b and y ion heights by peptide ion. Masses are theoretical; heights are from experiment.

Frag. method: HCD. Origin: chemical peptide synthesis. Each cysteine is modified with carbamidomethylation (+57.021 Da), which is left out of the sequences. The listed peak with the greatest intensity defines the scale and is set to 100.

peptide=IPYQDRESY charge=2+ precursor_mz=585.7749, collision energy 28
182.081 4 y1
211.144 5 b2
269.113 2 y2
374.207 1 b3
451.722 1 b7^2
480.707 3 y7^2
495.238 2 b8^2
502.266 1 b4
529.233 100 y8^2
554.257 3 y4
617.293 1 b5
669.284 7 y5
797.342 20 y6
902.437 1 b7
960.406 31 y7
989.469 1 b8
1057.458 29 y8

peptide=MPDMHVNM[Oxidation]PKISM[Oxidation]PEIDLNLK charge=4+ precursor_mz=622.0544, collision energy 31
147.113 32 y1
244.166 16 y4^2
260.197 16 y2
344.127 5 b3
374.240 20 y3
471.269 37 y8^2
487.324 32 y4
515.562 8 b13^3
554.293 5 y14^3
602.351 57 y5
714.697 6 y18^3
715.435 100 y6
772.840 54 b13^2
785.390 38 y20^3
821.366 6 b14^2
844.477 21 y7
941.530 42 y8
972.374 8 b8

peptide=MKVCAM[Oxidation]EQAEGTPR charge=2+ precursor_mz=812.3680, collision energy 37
175.119 20 y1
260.143 100 b2
272.172 81 y2
359.211 92 b3
430.241 55 y4
559.283 32 y5
630.321 62 y6
758.379 75 y7
887.422 45 y8
1034.457 27 y9

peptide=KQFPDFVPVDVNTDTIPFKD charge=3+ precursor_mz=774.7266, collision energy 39
134.045 1 y1
257.161 5 b2
262.140 69 y2
404.229 20 b3
409.208 20 y3
480.253 2 b8^2
506.261 100 y4
587.301 3 b10^2
616.309 23 b5
619.345 7 y5
720.393 3 y6
763.377 31 b6
835.420 4 y7
862.446 52 b7
936.467 4 y8
1050.510 4 y9
1058.567 2 b9
1149.579 1 y10
1173.594 8 b10
1264.606 3 y11
1272.662 2 b11

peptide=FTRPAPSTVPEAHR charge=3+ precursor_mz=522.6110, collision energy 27
175.119 3 y1
249.123 1 b2
305.159 55 y5^2
312.178 1 y2
335.687 4 b6^2
354.693 3 y6^2
379.203 1 b7^2
383.215 7 y3
405.217 2 y7^2
405.224 2 b3
429.727 7 b8^2
479.261 4 b9^2
497.259 1 y9^2
512.258 6 y4
573.314 6 b5
609.310 100 y5
659.355 1 y12^2
708.379 3 y6
757.399 4 b7
809.426 1 y7
858.447 30 b8
896.458 1 y8
957.515 18 b9

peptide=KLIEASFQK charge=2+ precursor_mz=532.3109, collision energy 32
147.113 19 y1
242.186 14 b2
275.171 13 y2
355.270 11 b3
411.721 1 y7^2
422.240 12 y3
484.313 3 b4
509.272 15 y4
555.350 4 b5
580.309 26 y5
642.382 11 b6
709.352 47 y6
789.451 13 b7
822.436 100 y7
917.509 8 b8
935.520 53 y8

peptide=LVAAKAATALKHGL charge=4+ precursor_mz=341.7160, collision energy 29
132.102 12 y1
189.123 17 y2
213.160 19 b2
284.184 13 y5^2
319.703 11 y6^2
326.182 100 y3
337.210 5 y10^3
360.889 10 y11^3
370.227 16 y7^2
384.568 24 y12^3
405.745 9 y8^2
417.591 6 y13^3
441.264 24 y9^2
454.277 46 y4
505.311 35 y10^2
540.830 25 y11^2
567.361 39 y5
576.348 34 y12^2
638.398 29 y6
739.446 22 y7
810.483 22 y8
881.520 28 y9

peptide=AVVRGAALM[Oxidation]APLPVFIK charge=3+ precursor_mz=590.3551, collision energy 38
147.113 17 y1
171.113 3 b2
204.136 1 y3^2
242.156 1 b5^2
260.197 12 y2
270.181 1 b3
302.197 4 y5^2
313.193 6 b7^2
369.735 5 b8^2
407.265 44 y3
426.282 4 b4
443.252 8 b9^2
478.771 2 b10^2
483.304 1 b5
506.334 4 y4
554.341 20 b6
603.386 85 y5
608.362 2 y11^2
625.378 80 b7
672.391 5 y13^2
716.471 11 y6
738.462 100 b8
813.523 37 y7
884.560 14 y8
885.497 11 b9
956.535 9 b10
1031.596 1 y9
1166.671 1 b12

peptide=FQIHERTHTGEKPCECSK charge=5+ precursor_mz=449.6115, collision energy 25
147.113 24 y1
276.134 58 b2
390.654 21 y6^2
399.174 41 y10^3
547.734 53 y9^2
573.591 47 y14^3
598.258 41 y10^2
619.277 100 y15^3
670.969 23 b16^3
780.302 19 y6

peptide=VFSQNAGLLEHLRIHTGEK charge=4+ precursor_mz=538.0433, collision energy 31
147.113 5 y1
247.144 23 b2
276.155 1 y2
333.177 5 y3
334.176 3 b3
364.209 1 y9^3
420.738 1 y7^2
434.225 10 y4
444.918 6 y11^3
477.280 3 y8^2
482.612 2 y12^3
501.619 5 y13^3
525.298 7 y14^3
545.809 14 y9^2
563.313 3 y15^3
571.283 5 y5
576.278 5 b5
605.999 3 y16^3
606.332 3 b16^3
610.331 24 y10^2
635.010 12 y17^3
666.873 51 y11^2
684.032 4 y18^3
684.367 8 y6
704.336 2 b7
723.415 18 y12^2
751.926 97 y13^2
787.444 46 y14^2
840.469 4 y7
844.466 100 y15^2
908.495 7 y16^2
908.995 4 b16^2
952.011 7 y17^2
953.553 3 y8
1090.612 4 y9
1219.654 2 y10